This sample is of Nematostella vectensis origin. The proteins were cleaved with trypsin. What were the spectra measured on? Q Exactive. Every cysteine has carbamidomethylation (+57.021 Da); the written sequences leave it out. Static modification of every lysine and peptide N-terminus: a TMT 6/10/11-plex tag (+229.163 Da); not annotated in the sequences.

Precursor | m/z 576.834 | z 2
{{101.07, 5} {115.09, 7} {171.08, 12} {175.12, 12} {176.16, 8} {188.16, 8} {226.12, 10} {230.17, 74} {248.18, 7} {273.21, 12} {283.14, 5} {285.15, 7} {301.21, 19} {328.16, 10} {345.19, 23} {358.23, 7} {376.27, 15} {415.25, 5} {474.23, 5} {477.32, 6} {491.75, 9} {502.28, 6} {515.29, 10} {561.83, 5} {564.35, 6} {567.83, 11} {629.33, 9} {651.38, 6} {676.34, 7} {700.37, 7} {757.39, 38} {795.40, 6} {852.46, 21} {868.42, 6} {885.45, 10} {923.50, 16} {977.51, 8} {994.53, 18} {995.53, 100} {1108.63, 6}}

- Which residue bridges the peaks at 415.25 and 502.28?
  A difference of 87.03 is observed; it matches serine (S), residue mass 87.03.

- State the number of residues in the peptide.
  8 residues long.

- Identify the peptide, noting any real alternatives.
  AGGSSSTK
Est. probability: 99%
Alternatives: none

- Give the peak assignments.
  [(376.27, "y1"), (477.32, "y2"), (564.35, "y3"), (651.38, "y4"), (852.46, "y7"), (301.21, "b1"), (358.23, "b2"), (415.25, "b3"), (502.28, "b4"), (676.34, "b6"), (273.21, "a1"), (567.83, "precursor-H2O²⁺"), (230.17, "intact tag")]

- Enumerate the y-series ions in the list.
  y1, y2, y3, y4 and y7.

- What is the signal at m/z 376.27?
  mz=376.27; ion=y1; description=the last residue (K), charge 1+